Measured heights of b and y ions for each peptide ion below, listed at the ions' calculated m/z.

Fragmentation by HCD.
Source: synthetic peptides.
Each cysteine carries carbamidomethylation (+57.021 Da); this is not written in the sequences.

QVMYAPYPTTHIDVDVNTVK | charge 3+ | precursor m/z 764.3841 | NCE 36
1) ion 147.11: 51 [y1]
2) ion 228.13: 75 [b2]
3) ion 246.18: 27 [y2]
4) ion 347.23: 26 [y3]
5) ion 359.17: 23 [b3]
6) ion 461.27: 15 [y4]
7) ion 560.34: 41 [y5]
8) ion 570.31: 24 [y10(2+)]
9) ion 620.83: 14 [y11(2+)]
10) ion 671.35: 13 [y12(2+)]
11) ion 675.37: 25 [y6]
12) ion 719.88: 100 [y13(2+)]
13) ion 774.44: 23 [y7]
14) ion 801.41: 17 [y14(2+)]
15) ion 849.94: 14 [y15(2+)]
16) ion 885.46: 16 [y16(2+)]
17) ion 889.46: 60 [y8]
18) ion 1002.55: 48 [y9]
19) ion 1240.65: 6 [y11]
20) ion 1341.70: 6 [y12]
21) ion 1438.75: 29 [y13]

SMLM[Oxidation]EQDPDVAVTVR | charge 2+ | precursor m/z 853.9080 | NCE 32
1) ion 175.12: 10 [y1]
2) ion 219.08: 14 [b2]
3) ion 274.19: 5 [y2]
4) ion 332.16: 18 [b3]
5) ion 375.24: 20 [y3]
6) ion 474.30: 8 [y4]
7) ion 479.20: 8 [b4]
8) ion 545.34: 16 [y5]
9) ion 608.24: 3 [b5]
10) ion 644.41: 17 [y6]
11) ion 688.33: 4 [y12(2+)]
12) ion 744.87: 3 [y13(2+)]
13) ion 759.44: 2 [y7]
14) ion 851.33: 4 [b7]
15) ion 856.49: 100 [y8]
16) ion 971.52: 34 [y9]
17) ion 1099.57: 19 [y10]
18) ion 1228.62: 28 [y11]
19) ion 1375.65: 5 [y12]

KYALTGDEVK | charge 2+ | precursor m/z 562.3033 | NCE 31
1) ion 147.11: 48 [y1]
2) ion 246.18: 30 [y2]
3) ion 292.17: 15 [b2]
4) ion 363.20: 8 [b3]
5) ion 375.22: 10 [y3]
6) ion 476.29: 8 [b4]
7) ion 490.25: 5 [y4]
8) ion 547.27: 15 [y5]
9) ion 577.33: 3 [b5]
10) ion 648.32: 38 [y6]
11) ion 749.38: 12 [b7]
12) ion 761.40: 30 [y7]
13) ion 832.44: 100 [y8]
14) ion 878.43: 22 [b8]
15) ion 977.49: 15 [b9]
16) ion 995.50: 85 [y9]

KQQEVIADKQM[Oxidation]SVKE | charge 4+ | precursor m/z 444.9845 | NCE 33
1) ion 148.06: 15 [y1]
2) ion 257.16: 12 [b2]
3) ion 257.63: 9 [b4(2+)]
4) ion 276.16: 52 [y2]
5) ion 307.17: 1 [b5(2+)]
6) ion 351.17: 5 [y9(3+)]
7) ion 385.22: 24 [b3]
8) ion 388.87: 1 [y10(3+)]
9) ion 433.23: 23 [y7(2+)]
10) ion 439.23: 1 [b11(3+)]
11) ion 462.26: 7 [y4]
12) ion 490.74: 35 [y8(2+)]
13) ion 514.26: 99 [b4]
14) ion 526.26: 100 [y9(2+)]
15) ion 582.80: 44 [y10(2+)]
16) ion 609.29: 9 [y5]
17) ion 613.33: 65 [b5]
18) ion 632.33: 1 [y11(2+)]
19) ion 726.41: 4 [b6]
20) ion 737.35: 10 [y6]
21) ion 865.44: 5 [y7]
22) ion 980.47: 7 [y8]
23) ion 1051.51: 5 [y9]